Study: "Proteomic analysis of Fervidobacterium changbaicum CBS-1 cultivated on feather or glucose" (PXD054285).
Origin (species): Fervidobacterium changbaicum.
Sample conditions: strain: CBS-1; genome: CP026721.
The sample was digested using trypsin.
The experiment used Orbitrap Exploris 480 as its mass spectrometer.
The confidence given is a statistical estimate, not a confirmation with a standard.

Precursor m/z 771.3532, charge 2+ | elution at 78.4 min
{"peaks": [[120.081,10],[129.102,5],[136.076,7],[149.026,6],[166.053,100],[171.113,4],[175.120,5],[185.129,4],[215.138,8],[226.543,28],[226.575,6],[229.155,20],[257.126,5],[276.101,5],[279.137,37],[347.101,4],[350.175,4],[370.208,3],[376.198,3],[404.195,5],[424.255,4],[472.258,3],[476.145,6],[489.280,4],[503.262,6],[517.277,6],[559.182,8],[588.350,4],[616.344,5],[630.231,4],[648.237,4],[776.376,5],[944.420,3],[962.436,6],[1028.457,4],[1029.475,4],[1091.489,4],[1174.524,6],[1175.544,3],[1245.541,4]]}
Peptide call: IGAGAFVC[Carbamidomethyl]GEETALM[Oxidation]
Probability correct: 99%
PTMs: carbamidomethylation on C8 and oxidation on M15 | Elemental formula: C65H104N16O23S2 | Calculated monoisotopic mass: 1540.6902 Da | Precursor mass error: +1.1 ppm | Bond coverage: 10 of 14 | From protein: NADH-quinone oxidoreductase subunit NuoF (CBS1_03035, A0ABX5QRD5) | Species: Fervidobacterium changbaicum | Residues whose order the peaks leave open: I1-G2, A3-A5, G9-E10
Assigned peaks:
- immonium F, 120.081
- y1, 166.053
- b2, 171.113
- int AL, 185.129
- y2-CH4SO, 215.138
- int GAGA, 257.126
- y2, 279.137
- int C[Carbamidomethyl]GE, 347.101
- y3, 350.175
- b5, 370.208
- int C[Carbamidomethyl]GEE, 476.145
- a6, 489.280
- b6, 517.277
- a7, 588.350
- b7, 616.344
- b8, 776.376
- b10-H2O, 944.420
- b10, 962.436
- b11, 1091.489
- b12-H2O, 1174.524